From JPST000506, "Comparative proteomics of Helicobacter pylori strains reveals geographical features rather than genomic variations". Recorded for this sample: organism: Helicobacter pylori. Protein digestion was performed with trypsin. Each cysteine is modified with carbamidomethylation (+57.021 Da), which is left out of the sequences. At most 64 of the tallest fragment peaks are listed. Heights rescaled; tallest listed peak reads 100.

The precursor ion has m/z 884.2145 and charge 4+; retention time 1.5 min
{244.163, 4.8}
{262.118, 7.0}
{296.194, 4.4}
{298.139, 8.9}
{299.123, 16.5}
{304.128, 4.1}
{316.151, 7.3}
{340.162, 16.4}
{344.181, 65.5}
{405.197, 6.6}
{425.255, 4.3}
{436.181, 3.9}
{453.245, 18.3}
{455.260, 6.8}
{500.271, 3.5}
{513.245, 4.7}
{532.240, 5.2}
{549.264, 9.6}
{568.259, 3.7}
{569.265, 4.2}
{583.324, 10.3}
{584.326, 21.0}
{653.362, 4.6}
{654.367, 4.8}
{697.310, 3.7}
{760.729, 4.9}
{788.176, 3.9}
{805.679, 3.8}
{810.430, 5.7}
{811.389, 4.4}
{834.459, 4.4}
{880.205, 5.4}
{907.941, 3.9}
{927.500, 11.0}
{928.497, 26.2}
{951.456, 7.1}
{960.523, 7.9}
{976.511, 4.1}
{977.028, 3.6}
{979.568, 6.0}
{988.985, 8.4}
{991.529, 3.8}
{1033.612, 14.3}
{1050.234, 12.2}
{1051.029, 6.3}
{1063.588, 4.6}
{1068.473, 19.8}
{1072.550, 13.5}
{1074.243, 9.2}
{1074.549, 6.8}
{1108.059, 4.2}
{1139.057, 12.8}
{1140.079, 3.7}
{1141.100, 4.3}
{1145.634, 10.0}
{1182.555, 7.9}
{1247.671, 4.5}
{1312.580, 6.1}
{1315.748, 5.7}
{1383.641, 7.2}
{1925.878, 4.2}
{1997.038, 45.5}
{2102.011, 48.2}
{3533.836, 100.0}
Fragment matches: no assignments
Proposed sequence: unassigned